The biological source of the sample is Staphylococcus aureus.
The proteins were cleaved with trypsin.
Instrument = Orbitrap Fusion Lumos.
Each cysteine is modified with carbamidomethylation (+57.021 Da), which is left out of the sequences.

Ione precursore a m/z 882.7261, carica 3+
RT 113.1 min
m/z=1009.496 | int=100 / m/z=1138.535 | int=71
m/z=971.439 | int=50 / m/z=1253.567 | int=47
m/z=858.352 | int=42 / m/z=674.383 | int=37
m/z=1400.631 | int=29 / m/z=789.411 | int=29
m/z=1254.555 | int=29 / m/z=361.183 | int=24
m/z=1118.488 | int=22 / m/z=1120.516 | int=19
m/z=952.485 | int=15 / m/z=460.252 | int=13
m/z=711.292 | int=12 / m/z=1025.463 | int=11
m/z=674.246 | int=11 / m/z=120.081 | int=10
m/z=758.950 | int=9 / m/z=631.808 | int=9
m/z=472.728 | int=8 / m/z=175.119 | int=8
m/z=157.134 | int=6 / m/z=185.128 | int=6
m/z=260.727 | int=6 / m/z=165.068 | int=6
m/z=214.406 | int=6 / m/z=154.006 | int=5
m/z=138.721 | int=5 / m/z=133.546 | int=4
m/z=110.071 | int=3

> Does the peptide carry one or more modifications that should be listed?
Yes, the peptide bears oxidation on M9.

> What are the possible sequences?
1) LANCHDFIM[+15.9949]QFDEGYDTLVGER (strong)
2) LANCHDFIMQYDEGYDTLVGER (very weak)

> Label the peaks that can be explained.
y1 175.119
y3 361.183
y4 460.252
y6 674.383
y7 789.411
y9 1009.496
y10 1138.535
y11 1253.567
y12 1400.631
b2 185.128
b6 711.292
b7 858.352
b8 971.439
b9 1118.488
y10-H2O 1120.516
a2 157.134
imm H 110.071
imm F 120.081

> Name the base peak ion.
m/z 1009.496: y9, the last 9 residues (GYDTLVGER), charge 1+.

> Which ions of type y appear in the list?
y1, y3, y4, y6, y7, y9, y10, y11 and y12.

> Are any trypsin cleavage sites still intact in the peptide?
None were missed.

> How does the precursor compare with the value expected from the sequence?
Compared with the calculated m/z (882.7248), the error amounts to +1.4 ppm.